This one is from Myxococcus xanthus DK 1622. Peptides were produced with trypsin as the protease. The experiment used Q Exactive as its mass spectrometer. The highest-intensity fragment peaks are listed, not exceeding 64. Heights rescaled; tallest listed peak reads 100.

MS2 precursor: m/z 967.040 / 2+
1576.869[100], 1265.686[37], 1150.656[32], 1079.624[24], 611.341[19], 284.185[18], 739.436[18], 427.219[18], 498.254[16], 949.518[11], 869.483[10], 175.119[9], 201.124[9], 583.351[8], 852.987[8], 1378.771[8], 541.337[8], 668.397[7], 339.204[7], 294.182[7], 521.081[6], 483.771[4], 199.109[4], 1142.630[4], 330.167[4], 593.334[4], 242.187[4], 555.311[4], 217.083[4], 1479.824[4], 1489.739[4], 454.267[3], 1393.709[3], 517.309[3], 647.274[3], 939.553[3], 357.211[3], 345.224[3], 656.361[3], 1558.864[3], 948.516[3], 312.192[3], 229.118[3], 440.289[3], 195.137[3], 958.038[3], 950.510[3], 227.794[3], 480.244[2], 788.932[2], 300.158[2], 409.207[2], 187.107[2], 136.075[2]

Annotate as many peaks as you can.
175.12 → y1
199.11 → internal PT
201.12 → a2
229.12 → b2
242.19 → internal LK
294.18 → internal PTL-H2O
300.16 → internal LDA
312.19 → internal PTL
330.17 → internal TLD
339.20 → b3-H2O
345.22 → y3
357.21 → b3
427.22 → internal PTLD
440.29 → internal LKPT
454.27 → b4
483.77 → y9²⁺
498.25 → internal PTLDA
555.31 → b5
611.34 → internal PTLDAL
668.40 → b6
788.93 → y15²⁺
852.99 → y16²⁺
869.48 → y8
948.52 → y9-H2O
950.51 → b9-NH3
958.04 → precursor-H2O²⁺
1079.62 → y10
1150.66 → y11
1265.69 → y12
1378.77 → y13
1479.82 → y14
1558.86 → y15-H2O
1576.87 → y15

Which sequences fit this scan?
DLKPTLDALPPAVQEAVR
Estimated probability: 99%
Runners-up: -

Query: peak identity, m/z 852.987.
m/z: 852.987 | Ion: y16²⁺ | Description: the last 16 residues (KPTLDALPPAVQEAVR), charge 2+